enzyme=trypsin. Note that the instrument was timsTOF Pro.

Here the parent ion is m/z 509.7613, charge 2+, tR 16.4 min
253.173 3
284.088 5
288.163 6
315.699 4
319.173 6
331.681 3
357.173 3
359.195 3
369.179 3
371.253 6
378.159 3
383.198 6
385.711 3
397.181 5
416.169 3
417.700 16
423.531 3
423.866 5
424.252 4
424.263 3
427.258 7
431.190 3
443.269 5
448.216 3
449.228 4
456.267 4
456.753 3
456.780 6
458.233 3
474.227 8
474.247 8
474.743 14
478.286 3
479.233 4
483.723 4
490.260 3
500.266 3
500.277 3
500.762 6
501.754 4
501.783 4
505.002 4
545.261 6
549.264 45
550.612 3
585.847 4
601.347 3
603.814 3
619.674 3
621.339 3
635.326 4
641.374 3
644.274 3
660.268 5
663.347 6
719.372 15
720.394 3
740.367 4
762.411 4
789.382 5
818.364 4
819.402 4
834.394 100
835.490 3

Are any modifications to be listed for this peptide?
Yes - deamidation on N3.

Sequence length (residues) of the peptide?
Peptide length = 10 residues.

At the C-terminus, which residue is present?
Residue: arginine (R).

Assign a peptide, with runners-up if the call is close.
- ALN(deam)GITESGR | 0.99

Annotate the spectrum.
834.394 is y8+ | 549.264 is y5+ | 417.700 is y8++ | 719.372 is y7+ | 474.247 is y9++ | 319.173 is y3+ | 500.762 is p-H2O++ | 431.190 is y4-NH3+ | 357.173 is b4+ | 448.216 is y4+ | 331.681 is y6++

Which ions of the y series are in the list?
y3, y4, y5, y6, y7, y8 and y9.

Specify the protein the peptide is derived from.
Integrin beta-2 (ITGB2, P32592), residues 156 to 165; it is shared, with other genes numbering 3.

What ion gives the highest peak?
m/z 834.394 is y8+: the last 8 residues (NGITESGR), charge 1+.

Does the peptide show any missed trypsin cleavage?
Zero.